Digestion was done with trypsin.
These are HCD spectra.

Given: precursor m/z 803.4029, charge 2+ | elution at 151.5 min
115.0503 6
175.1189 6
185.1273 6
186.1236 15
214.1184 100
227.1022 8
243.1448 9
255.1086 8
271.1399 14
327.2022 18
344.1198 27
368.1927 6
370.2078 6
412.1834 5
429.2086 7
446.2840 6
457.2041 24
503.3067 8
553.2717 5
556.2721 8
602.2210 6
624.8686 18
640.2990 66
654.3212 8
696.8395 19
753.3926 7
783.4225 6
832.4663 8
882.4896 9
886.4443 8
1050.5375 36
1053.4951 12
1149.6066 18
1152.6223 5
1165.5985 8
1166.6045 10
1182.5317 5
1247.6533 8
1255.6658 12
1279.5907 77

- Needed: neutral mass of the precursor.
  M = (m/z − 1.00728) × 2 = 1604.791 Da.

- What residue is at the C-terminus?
  Arginine (R)

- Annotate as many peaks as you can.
  175.1189 → y1
553.2717 → y5
654.3212 → y6
753.3926 → y7
1053.4951 → y10
1182.5317 → y11
1279.5907 → y12
640.2990 → y12²⁺
696.8395 → y13²⁺
115.0503 → b1
214.1184 → b2
327.2022 → b3
368.1927 → y7-H2O²⁺
186.1236 → a2
227.1022 → int. PE
412.1834 → int. PEGQ

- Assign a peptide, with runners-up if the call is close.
  [Carbamyl]-AVLPEGQDVTSGFSR (confidence 90%)

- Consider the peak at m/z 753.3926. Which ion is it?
  What appears at m/z 753.3926 is y7, namely the last 7 residues (VTSGFSR), charge 1+.

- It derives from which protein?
  tRNA (guanine(37)-N(1))-methyltransferase (TRMT5, Q32P41), residues 188 to 202.